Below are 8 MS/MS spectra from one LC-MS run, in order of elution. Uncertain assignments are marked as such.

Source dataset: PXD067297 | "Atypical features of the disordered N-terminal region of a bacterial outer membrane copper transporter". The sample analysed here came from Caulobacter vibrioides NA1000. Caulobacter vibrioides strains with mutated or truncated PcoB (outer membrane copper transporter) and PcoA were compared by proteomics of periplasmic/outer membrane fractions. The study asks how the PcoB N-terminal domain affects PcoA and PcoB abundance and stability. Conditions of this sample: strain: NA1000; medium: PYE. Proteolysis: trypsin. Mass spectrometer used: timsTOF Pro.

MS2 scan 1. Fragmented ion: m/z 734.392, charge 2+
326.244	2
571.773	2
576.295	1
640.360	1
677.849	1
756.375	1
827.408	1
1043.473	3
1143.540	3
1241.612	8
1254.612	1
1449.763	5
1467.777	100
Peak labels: b3 at 326.24, y11(2+) at 571.77, y6 at 576.30, y13(2+) at 677.85, y10 at 1043.47, y12 at 1241.61, parent at 1467.78
Matches:
1. IIVVGH(cam)TDTSGSPK (confidence 0.35)
2. another sequence or form (confidence 0.65)

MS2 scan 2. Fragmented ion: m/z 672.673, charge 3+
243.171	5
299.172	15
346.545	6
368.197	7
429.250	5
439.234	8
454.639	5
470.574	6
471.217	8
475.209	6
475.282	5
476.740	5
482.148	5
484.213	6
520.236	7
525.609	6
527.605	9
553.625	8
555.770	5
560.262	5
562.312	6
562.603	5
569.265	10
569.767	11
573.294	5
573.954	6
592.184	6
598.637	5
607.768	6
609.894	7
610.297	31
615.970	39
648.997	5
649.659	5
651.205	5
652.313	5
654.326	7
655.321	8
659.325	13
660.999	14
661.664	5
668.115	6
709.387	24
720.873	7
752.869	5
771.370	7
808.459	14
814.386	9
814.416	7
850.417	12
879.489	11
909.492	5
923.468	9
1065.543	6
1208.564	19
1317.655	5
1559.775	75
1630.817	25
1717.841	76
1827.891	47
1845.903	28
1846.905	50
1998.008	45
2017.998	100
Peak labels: b3 at 299.17, b4-18 at 368.20, b5-18 at 439.23, y5 at 475.28, b12-18(2+) at 560.26, y6 at 562.31, b12(2+) at 569.27, b12(2+) M+1 at 569.77, y19(3+) at 615.97, y20(3+) at 649.00, b14(2+) at 654.33, y13(2+) at 659.33, y7 at 709.39, b16(2+) at 771.37, y8 at 808.46, b9 at 814.42, b18(2+) at 850.42, y9 at 879.49, y19(2+) at 923.47, y11 at 1065.54, b13 at 1208.56, y13 at 1317.66, y16 at 1559.78, y17 at 1630.82, y18 at 1717.84, y19-18 at 1827.89, y19 at 1845.90, y19 M+1 at 1846.91
Matches:
1. AVQSAGGKN(deam)HGEAVFSTGVAK (confidence 0.98)
Elemental formula: C86H138N26O30

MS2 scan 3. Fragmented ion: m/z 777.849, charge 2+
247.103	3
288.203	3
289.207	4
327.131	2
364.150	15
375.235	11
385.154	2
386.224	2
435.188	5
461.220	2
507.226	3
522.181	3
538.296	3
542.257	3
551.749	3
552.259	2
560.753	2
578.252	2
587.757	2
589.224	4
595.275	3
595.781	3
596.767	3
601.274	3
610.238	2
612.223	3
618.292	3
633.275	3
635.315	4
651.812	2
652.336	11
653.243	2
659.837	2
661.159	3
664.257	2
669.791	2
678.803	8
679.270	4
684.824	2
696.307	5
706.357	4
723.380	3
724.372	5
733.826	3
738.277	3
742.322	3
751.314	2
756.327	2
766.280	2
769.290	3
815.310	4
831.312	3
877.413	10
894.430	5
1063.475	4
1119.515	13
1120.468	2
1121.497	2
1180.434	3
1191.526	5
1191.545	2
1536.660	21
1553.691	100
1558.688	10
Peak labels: y2 at 288.20, b3 at 364.15, y3 at 375.24, b4 at 435.19, y4 at 538.30, y11-18(2+) at 551.75, y11(2+) at 560.75, y12-17(2+) at 587.76, y5-17 at 635.32, y5 at 652.34, y6-17 at 706.36, y6 at 723.38, y14(2+) at 742.32, y8 at 877.41, y10 at 1063.48, b12 at 1180.43, y12 at 1191.55
Matches:
1. AEYAGGEGN(-nh3)ANYSIR (confidence 0.60)
2. AEYAGGEGNAN(-nh3)YSIR (confidence 0.05)
3. another sequence or form (confidence 0.35)
The doubt is over which residue is modified.

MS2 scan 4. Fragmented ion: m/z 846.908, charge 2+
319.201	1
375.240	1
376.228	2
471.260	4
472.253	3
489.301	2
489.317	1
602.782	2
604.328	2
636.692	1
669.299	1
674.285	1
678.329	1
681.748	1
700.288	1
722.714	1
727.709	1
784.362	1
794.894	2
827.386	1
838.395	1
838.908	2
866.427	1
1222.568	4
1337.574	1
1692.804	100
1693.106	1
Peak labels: y3 at 319.20, b4 at 471.26, y5 at 489.30, y12-18(2+) at 602.78, y6 at 604.33, y13(2+) at 669.30, b8 at 827.39, parent-17(2+) at 838.40, y8 at 866.43, y12 at 1222.57, y13 at 1337.57, parent at 1692.80
Matches:
1. KLNDPSGDFDN(deam)LGATK (confidence 0.90)
Elemental formula: C72H113N19O28

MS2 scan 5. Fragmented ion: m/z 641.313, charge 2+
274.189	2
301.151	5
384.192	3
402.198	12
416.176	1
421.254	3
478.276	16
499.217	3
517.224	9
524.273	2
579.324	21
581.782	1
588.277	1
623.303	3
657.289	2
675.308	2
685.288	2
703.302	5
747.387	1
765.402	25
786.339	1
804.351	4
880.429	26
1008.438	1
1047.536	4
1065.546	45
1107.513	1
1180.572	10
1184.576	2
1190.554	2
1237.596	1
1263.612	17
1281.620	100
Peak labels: y2 at 274.19, int DK(cam) at 301.15, b3-18 at 384.19, b3 at 402.20, int DK(cam)D at 416.18, y3 at 421.25, y4 at 478.28, b4-18 at 499.22, b4 at 517.22, y8-18(2+) at 524.27, y5 at 579.32, y9-18(2+) at 581.78, int K(cam)DWT at 588.28, a5 at 675.31, b5-18 at 685.29, b5 at 703.30, y6-18 at 747.39, y6 at 765.40, b6-18 at 786.34, b6 at 804.35, y7 at 880.43, b8 at 1008.44, y8-18 at 1047.54, y8 at 1065.55, b9 at 1107.51, y9 at 1180.57, parent at 1281.62
Matches:
1. TDK(cam)DWTGFVR (confidence 0.75)
2. another sequence or form (confidence 0.25)

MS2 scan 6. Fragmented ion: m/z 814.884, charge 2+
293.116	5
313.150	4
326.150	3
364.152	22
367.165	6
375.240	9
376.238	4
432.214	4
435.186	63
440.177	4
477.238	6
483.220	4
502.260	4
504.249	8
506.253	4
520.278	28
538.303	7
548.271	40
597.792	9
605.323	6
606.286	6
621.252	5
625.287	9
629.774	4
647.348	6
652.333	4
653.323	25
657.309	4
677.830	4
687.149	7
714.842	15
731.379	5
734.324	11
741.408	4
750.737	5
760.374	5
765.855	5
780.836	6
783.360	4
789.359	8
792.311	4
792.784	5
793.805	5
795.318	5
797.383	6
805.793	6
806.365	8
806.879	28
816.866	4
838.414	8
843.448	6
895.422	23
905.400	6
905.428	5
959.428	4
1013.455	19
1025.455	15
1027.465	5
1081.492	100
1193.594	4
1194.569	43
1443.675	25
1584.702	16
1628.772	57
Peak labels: int EY at 293.12, b3 at 364.15, y3 at 375.24, b4 at 435.19, int EYAI at 477.24, y4-18 at 520.28, y4 at 538.30, b5 at 548.27, y11(2+) at 597.79, y5 at 653.32, y13(2+) at 714.84, b7 at 734.32, parent-17(2+) at 806.37, y7 at 838.41, y8 at 895.42, b9 at 905.40, b10-17 at 959.43, y10 at 1081.49, y11 at 1194.57
Matches:
1. AEYAIGEGNAN(deam)YSIR (confidence 0.98)
Elemental formula: C70H105N19O26

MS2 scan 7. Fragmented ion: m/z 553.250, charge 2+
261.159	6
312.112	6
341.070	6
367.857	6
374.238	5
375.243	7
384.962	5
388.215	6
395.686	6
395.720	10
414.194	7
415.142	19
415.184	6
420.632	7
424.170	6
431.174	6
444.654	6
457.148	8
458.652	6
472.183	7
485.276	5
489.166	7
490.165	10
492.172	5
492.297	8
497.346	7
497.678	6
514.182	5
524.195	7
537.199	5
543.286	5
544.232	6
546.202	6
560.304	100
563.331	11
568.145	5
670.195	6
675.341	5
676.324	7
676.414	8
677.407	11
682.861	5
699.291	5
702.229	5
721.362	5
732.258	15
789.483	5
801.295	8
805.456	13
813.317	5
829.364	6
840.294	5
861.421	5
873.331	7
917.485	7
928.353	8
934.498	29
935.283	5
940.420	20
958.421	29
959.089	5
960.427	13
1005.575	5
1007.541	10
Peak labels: y3 at 261.16, y4 at 374.24, int DGEI at 415.18, b3 at 431.17, y5-18 at 485.28, y6-17 at 543.29, b4 at 546.20, y6 at 560.30, y7 at 675.34, b6 at 732.26, y8 at 861.42, y9-18 at 940.42, y9 at 958.42
Matches:
1. FD(-h2o)WDGEIGGK (confidence 0.90)
Elemental formula: C51H68N12O16

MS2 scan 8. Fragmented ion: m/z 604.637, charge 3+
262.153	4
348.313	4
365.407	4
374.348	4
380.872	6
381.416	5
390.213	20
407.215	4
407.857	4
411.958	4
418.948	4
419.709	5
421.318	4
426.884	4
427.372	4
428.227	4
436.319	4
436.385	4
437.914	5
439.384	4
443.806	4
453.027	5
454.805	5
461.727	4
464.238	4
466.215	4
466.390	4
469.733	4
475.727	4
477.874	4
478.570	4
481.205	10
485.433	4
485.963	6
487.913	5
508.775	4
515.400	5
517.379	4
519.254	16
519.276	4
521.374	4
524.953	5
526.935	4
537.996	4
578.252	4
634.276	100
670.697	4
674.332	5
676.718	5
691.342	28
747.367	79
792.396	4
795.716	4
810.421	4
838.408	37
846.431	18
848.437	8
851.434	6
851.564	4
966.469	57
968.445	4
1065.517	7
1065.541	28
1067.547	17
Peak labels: y2 at 262.15, y3 at 390.21, b7(2+) at 419.71, b4 at 481.21, y4 at 519.25, b5 at 578.25, y5 at 634.28, b6 at 691.34, y6 at 747.37, y13(2+) at 792.40, a7 at 810.42, b7 at 838.41, y7 at 846.43, b8 at 966.47, b9 at 1065.54
Matches:
1. DLDHPIFQVIDQ(deam)QSR (confidence 0.95)
Elemental formula: C79H122N22O27